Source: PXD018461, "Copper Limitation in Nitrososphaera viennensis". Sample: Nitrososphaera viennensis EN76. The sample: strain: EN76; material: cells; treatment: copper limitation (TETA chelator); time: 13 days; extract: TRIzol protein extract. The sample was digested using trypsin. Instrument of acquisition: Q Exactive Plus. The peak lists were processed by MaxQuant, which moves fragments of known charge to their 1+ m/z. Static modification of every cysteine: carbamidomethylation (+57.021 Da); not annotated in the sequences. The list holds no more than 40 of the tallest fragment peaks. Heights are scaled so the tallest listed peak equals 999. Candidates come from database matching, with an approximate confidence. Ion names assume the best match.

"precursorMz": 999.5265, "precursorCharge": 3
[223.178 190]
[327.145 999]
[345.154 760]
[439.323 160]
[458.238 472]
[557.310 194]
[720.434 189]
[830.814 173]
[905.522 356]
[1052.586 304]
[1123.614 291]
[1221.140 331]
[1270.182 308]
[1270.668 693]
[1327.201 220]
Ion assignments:
327.145 → b3-H2O
345.154 → b3
458.238 → b4
557.310 → b5
720.434 → y6
905.522 → y8
1052.586 → y9
1123.614 → y10
1270.182 → y22^2+
Putative peptide: GTWLVIDEFNRADIDKAFGQLFTALR (prob. 90%)
Mods: none
Mass error: +0.7 ppm
Intensity explained: 69%
Backbone bonds with an ion: 7 of 25
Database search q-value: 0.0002
Organism: Nitrososphaera viennensis
Measured neutral mass: 2995.558 Da
Order not shown by the fragments: G1-W3, I6-K16, G19-Q20, L21-R26